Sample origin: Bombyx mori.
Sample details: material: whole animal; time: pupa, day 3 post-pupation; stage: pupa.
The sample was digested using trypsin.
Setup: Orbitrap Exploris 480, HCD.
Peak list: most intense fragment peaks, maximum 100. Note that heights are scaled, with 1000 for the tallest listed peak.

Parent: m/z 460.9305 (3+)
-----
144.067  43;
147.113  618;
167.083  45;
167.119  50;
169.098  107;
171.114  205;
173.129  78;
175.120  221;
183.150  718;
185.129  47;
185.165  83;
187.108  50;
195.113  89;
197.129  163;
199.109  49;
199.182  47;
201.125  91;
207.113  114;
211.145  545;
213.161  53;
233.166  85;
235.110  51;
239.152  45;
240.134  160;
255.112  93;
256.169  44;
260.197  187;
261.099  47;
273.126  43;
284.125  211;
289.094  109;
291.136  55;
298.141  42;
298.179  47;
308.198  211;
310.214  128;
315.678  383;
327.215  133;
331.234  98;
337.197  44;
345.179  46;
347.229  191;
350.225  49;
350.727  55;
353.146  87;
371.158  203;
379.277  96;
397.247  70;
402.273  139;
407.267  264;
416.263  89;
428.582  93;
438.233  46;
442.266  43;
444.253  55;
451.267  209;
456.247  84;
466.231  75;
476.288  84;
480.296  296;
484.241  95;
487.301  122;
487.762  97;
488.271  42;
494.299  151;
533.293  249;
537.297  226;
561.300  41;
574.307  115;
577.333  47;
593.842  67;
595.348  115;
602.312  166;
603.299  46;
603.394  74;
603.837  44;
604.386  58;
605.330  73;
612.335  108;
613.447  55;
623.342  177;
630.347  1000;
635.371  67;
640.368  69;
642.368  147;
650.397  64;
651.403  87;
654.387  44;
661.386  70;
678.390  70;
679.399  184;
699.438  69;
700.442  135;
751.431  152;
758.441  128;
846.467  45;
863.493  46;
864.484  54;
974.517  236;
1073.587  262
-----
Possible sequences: {"PPIVSEKPADSLK": 0.99}
Formula: C62H105N15O20 | Monoisotopic mass: 1379.7660 Da | Bonds covered: 11 of 12 | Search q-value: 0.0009 | Protein match: Carboxylesterase (732947, Q1HQ05) | Location: 331-343 | Taxon: Bombyx mori | Observed mass: 1379.770 Da | Peptide ends: one end was not made by the enzyme | Order taken from the database: A9-D10
Assignments:
147.113	y1+
167.119	a2+
169.098	int. PA
173.129	int. SL-CO
183.150	int. PI-CO
185.165	int. IV-CO
187.108	int. VS
195.113	b2+
201.125	int. SL
211.145	int. PI
213.161	int. IV
260.197	y2+
284.125	int. PAD
308.198	b3+
310.214	int. PIV
315.678	y6++
345.179	int. SEK
347.229	y3+
371.158	int. PADS
397.247	int. PIVS
407.267	b4+
428.582	y12+++
451.267	b9-H2O++
476.288	b5-H2O+
484.241	int. PADSL
487.762	y9++
494.299	b5+
533.293	y5+
537.297	y10++
561.300	b11++
593.842	y11++
595.348	a6+
605.330	b6-H2O+
612.335	y6-H2O+
623.342	b6+
630.347	y6+
642.368	y12++
654.387	int. PIVSEK
751.431	b7+
758.441	y7+
974.517	y9+
1073.587	y10+